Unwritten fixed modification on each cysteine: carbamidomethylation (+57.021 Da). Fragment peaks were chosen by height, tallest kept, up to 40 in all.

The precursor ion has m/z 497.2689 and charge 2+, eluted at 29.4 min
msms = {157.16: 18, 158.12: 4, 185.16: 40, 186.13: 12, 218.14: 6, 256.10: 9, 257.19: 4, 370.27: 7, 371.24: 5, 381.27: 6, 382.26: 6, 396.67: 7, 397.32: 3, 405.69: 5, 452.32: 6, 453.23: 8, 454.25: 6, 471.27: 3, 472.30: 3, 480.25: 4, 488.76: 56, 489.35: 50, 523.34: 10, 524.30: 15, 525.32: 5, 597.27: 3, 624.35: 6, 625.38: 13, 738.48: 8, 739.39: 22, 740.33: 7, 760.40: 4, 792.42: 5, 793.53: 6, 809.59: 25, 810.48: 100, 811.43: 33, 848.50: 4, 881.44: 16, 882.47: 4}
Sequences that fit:
  LAANTAAYAK: near certain
Mods: none | Chemical formula: C44H72N12O14 | Error: -5.9 ppm | Bond coverage: 7 of 9 | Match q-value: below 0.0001 | Precursor neutral mass: 992.523 Da
Fragment assignments:
157.16  a2
185.16  b2
218.14  y2
256.10  b3
370.27  b4
381.27  y3
452.32  y4
453.23  b5-H2O
471.27  b5
488.76  parent-H2O^2
523.34  y5
524.30  b6-H2O
624.35  y6
738.48  y7
792.42  y8-NH3
809.59  y8

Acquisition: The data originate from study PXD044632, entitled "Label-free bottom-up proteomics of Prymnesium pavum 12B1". The sample under study is from Prymnesium parvum. Recorded for this sample: strain: 12B1; material: lyophilized cell pellet; extract: tryptic peptides (urea/SDS lysate). The protease here was trypsin. The peptide ions were fragmented by CID; the mass spectrometer was Orbitrap Fusion. Fragments were measured at unit resolution, so match them within 0.5 m/z.